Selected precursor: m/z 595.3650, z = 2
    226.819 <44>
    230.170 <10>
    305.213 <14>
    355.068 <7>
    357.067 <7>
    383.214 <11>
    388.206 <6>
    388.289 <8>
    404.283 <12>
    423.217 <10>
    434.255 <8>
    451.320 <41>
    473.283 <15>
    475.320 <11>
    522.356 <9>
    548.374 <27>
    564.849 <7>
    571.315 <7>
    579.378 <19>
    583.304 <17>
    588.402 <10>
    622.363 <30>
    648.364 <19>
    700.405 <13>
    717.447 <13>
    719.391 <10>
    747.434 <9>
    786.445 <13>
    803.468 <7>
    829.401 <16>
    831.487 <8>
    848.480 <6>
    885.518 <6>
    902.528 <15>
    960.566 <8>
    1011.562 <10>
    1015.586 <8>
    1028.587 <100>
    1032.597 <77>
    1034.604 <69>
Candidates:
1. (tmtpro)-VAIENALR (prob. 90%)
Mods: a TMTpro tag on the N-terminus; Error: +0.3 ppm; Bond coverage: 6 of 7; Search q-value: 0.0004; From protein: Helicase (hrpB, Q6MIP3); Protein's organism: Bdellovibrio bacteriovorus; Precursor neutral mass: 1188.715 Da; Residues the ladder does not order: L7-R8
Interpreted peaks: 305.213 (tag ion); 404.283 (b1); 473.283 (y4); 475.320 (b2); 588.402 (b3); 717.447 (b4); 786.445 (y7); 831.487 (b5); 902.528 (b6)

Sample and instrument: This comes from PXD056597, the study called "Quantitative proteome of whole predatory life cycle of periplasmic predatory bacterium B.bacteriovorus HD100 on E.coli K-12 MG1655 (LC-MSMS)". The sample was sourced from Bdellovibrio bacteriovorus HD100. Sample details: strain: HD100 and K-12 MG1655; material: cell pellet; genotype: wild type; medium: Ca/HEPES buffer. Digestion protease: trypsin. Data were collected on Orbitrap Fusion Lumos.